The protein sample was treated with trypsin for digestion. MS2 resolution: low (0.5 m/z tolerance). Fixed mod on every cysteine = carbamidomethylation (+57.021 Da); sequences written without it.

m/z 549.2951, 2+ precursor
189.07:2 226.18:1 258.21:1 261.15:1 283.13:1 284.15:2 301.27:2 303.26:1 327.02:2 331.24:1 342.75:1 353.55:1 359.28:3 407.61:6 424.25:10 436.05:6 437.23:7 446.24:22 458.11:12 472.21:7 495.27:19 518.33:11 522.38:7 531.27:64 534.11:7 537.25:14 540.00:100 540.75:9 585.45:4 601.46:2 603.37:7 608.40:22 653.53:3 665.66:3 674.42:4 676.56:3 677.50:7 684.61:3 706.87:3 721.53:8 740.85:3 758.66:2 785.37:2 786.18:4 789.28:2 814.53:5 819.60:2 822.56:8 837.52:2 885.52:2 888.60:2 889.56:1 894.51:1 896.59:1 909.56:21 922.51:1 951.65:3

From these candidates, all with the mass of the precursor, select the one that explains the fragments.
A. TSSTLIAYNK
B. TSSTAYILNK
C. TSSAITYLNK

A. Looking at matched b and y ions, we get 12 for A, 7 for B and 7 for C.

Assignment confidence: 0.99
Labelled peaks: 424.25 y3 | 495.27 y4 | 608.40 y5 | 721.53 y6 | 822.56 y7 | 909.56 y8 | 603.37 b6 | 674.42 b7 | 837.52 b8 | 951.65 b9 | 446.24 y8-H2O++ | 359.28 b4-H2O | 472.21 b5-H2O | 585.45 b6-H2O | 540.00 precursor-H2O++